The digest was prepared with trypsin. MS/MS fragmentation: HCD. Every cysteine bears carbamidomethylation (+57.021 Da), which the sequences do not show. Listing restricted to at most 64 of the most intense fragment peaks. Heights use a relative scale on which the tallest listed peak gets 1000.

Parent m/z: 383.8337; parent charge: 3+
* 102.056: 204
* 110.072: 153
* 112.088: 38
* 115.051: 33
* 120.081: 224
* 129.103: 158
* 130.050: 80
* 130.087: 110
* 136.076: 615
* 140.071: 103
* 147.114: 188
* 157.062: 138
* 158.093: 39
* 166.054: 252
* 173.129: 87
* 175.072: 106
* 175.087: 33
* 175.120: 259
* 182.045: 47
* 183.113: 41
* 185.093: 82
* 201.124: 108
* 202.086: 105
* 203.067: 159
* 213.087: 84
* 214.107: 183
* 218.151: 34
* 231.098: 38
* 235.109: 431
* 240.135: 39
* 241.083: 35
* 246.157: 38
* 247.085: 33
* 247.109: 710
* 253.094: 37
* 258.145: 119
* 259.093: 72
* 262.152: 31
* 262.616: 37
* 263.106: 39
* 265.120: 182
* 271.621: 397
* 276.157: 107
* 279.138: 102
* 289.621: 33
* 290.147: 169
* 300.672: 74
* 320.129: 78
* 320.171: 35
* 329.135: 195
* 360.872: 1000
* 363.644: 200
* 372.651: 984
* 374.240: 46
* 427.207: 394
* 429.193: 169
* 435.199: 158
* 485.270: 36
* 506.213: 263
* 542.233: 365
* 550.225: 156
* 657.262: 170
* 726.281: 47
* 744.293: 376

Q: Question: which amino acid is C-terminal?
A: The residue is arginine (R).

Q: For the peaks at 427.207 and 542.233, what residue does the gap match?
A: The step is 115.026; aspartate (D) has residue mass 115.027 and matches it.

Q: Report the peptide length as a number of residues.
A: 9 amino acid residues.

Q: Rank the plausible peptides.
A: EYISDDHDR
Match probability: 0.99

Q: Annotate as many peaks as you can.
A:
ion	m/z
a1+	102.056
Imm-H	110.072
Imm-R-NH3	112.088
Imm-Y	136.076
y1-NH3+	158.093
internal-IS-CO	173.129
internal-SD-CO	175.072
y1+	175.120
internal-IS-H2O	183.113
internal-IS	201.124
internal-SD	203.067
y3++	214.107
internal-DH	253.094
y4-H2O++	262.616
y4-NH3++	263.106
a2+	265.120
y4++	271.621
y2+	290.147
y5-H2O++	320.129
y5++	329.135
y6-H2O++	363.644
y6++	372.651
y3+	427.207
y7++	429.193
y4+	542.233
y5+	657.262
y6-H2O+	726.281
y6+	744.293